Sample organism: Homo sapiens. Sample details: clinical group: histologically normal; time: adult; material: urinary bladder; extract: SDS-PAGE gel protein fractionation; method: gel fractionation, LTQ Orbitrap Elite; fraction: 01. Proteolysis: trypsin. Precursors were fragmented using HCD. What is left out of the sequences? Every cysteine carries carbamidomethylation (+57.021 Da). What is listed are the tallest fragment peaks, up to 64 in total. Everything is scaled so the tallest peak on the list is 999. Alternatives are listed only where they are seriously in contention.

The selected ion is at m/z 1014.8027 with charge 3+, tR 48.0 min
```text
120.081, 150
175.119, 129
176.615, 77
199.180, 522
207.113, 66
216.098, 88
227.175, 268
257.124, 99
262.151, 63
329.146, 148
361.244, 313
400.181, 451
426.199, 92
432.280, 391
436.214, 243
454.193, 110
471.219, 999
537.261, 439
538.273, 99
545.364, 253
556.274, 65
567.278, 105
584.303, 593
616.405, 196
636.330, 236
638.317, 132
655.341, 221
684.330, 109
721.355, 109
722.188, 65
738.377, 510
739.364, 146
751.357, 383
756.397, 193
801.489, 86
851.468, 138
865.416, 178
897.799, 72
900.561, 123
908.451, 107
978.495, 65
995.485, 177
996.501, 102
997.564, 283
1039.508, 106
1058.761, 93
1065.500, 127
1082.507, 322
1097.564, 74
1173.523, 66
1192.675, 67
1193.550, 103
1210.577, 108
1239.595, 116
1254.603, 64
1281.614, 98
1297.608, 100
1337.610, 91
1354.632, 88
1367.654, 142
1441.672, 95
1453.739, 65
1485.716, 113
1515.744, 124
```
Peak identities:
m/z 199.18: a2
m/z 537.26: y5
m/z 751.36: y7
m/z 1082.51: y10
m/z 227.18: b2
m/z 436.21: y4
m/z 636.33: y6
m/z 865.42: b8
m/z 995.49: y9
m/z 120.08: Imm-F
m/z 1367.65: b13
m/z 175.12: y1
m/z 1065.50: b10
m/z 1239.60: b12
m/z 684.33: b13^2
m/z 1210.58: y11
m/z 908.45: y8
m/z 1193.55: y23^2
m/z 1297.61: y12
m/z 1441.67: y14
m/z 1337.61: y13-NH3
m/z 1354.63: y13
m/z 978.50: b9
m/z 262.15: y2
Call: LLEGEDAHLSSSQFSSGSQSSR[Deamidated]DVTSSSR
Match probability: 0.99
Alternative assignments: nothing close
Modified residues: citrullination on R22
Elemental formula: C122H196N38O53
Monoisotopic mass: 3041.3810 Da
Share of listed intensity explained: 38%
Bonds covered: 20 of 28
Neutral mass: 3041.386 Da